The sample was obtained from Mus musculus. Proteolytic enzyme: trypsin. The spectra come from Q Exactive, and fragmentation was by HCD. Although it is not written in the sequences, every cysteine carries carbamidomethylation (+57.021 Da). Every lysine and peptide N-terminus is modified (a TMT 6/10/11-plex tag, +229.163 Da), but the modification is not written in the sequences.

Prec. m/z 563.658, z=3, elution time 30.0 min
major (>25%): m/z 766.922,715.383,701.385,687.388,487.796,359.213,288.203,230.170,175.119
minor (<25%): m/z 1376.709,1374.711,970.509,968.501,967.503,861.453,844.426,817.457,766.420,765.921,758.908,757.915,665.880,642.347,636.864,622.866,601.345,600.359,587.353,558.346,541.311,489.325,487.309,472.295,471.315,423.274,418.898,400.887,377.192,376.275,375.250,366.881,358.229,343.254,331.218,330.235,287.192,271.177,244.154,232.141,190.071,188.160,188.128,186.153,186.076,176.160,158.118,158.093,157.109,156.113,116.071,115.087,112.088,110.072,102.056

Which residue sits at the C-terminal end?
Residue: arginine (R).

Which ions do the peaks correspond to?
imm. E (102.056), imm. R-NH3 (112.088), y1-H2O (157.109), y1-NH3 (158.093), y1 (175.119), intact tag (230.170), y2-NH3 (271.177), y2 (288.203), a1 (331.218), b1 (359.213), y5++ (423.274), b2 (472.295), internal-EK (487.309), y6++ (487.796), internal-EKA (558.346), b3 (600.359), b6++ (601.345), b7++ (636.864), y9++ (665.880), a4 (687.388), b8++ (701.385), b4 (715.383), b5 (844.426)

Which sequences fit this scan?
ELQDEKAELR
Estimated confidence: 99%

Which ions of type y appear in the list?
y1, y2, y5, y6 and y9.

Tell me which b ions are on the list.
b1, b2, b3, b4, b5, b6, b7 and b8.

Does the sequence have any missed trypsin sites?
The peptide has 1, after K6.

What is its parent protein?
RUN and FYVE domain-containing protein 1 (Rufy1, Q8BIJ7), residues 595 to 604.